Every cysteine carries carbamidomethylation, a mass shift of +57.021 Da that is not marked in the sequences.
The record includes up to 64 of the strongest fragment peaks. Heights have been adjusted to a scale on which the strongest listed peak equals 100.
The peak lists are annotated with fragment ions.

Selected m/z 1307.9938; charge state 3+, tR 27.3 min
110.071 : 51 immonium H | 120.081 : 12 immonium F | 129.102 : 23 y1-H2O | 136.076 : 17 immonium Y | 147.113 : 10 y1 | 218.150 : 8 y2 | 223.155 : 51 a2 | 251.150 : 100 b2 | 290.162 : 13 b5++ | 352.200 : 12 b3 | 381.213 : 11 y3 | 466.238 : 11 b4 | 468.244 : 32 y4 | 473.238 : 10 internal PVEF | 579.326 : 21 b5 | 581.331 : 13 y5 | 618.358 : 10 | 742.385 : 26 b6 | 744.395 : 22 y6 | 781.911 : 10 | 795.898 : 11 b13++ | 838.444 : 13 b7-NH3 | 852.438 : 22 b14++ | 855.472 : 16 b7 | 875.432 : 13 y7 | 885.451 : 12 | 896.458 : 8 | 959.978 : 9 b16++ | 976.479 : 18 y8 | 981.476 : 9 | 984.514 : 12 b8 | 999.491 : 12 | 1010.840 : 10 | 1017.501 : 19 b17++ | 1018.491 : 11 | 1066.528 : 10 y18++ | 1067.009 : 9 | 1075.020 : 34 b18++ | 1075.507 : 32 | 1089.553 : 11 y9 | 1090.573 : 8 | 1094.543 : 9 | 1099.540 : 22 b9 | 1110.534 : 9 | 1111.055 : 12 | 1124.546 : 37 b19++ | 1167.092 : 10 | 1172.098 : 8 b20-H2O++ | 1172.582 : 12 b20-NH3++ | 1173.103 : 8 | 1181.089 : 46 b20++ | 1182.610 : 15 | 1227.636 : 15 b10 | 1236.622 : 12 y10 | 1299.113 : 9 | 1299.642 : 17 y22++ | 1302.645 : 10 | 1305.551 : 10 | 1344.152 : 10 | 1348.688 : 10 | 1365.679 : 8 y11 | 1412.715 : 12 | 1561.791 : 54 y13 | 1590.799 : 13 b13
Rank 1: HLTNLYLEDKPEHISQDDVLPVEFLTMYISYAK
Probability: 99%
Modifications: none; Calculated mass: 3920.9546 Da; Error: +1.3 ppm; Backbone bonds with an ion: 29 of 32; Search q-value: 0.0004; Source protein: DNA replication licensing factor MCM4 (MCM4, P30665); Position in protein: 723-755; Taxon: Saccharomyces cerevisiae; Observed mass: 3920.960 Da

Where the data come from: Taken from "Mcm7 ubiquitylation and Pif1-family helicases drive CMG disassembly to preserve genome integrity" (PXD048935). The specimen is from Saccharomyces cerevisiae. Sample conditions: strain: W303 background; material: cell extract immunoprecipitate; time: mid S-phase; extract: IgG immunoprecipitation, gel lane cut into 40 slices. enzyme=trypsin. Measured on Orbitrap Exploris 480.